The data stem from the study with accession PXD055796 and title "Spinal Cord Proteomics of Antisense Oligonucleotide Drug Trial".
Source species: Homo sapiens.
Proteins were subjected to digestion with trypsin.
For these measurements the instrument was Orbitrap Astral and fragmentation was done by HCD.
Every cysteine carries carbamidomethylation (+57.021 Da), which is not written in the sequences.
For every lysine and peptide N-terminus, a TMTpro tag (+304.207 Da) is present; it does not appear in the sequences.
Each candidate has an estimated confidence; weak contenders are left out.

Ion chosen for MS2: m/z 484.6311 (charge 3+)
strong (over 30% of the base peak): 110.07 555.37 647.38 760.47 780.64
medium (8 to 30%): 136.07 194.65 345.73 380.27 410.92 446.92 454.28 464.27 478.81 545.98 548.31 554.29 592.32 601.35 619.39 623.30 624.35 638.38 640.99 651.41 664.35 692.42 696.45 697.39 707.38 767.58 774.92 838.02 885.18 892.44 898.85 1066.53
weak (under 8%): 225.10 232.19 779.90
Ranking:
1. GWVIHPLGLR: 0.90
Molecular formula: C63[13C]7H111N17[15N]2O14
Error: -1.3 ppm
Matched intensity: 38%
Peak assignments: y5 (555.37), y6 (692.42), b2 (548.31), b3 (647.38), b4 (760.47), a3 (619.39), immonium H (110.07)